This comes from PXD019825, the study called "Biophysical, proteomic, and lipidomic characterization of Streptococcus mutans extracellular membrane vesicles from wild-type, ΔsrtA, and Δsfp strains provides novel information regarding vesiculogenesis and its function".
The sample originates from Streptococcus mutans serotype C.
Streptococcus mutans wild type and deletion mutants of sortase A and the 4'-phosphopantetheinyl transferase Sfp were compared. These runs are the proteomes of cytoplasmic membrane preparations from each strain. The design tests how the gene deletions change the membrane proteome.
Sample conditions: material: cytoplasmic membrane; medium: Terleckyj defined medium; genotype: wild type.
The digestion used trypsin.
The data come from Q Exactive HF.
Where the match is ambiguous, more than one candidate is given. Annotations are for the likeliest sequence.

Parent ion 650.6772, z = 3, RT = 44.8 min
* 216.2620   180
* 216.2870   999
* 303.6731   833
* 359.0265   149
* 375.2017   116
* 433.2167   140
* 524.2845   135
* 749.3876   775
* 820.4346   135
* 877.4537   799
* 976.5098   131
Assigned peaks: 524.2845 -> y4, 749.3876 -> y6, 375.2017 -> y6^2, 820.4346 -> y7, 877.4537 -> y8, 976.5098 -> y9, 433.2167 -> b3
ID: REFKVEANVGAPQVSYR
Match probability: 0.90
Other possibilities: none found
Modified residues: none
Molecular formula: C86H136N26O26
Calculated mass: 1949.0119 Da
Precursor error: -1.1 ppm
Share of listed intensity explained: 51%
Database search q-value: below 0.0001
From protein: Elongation factor G (fusA, Q8DVV4)
Residues: 466-482
Protein's organism: Streptococcus mutans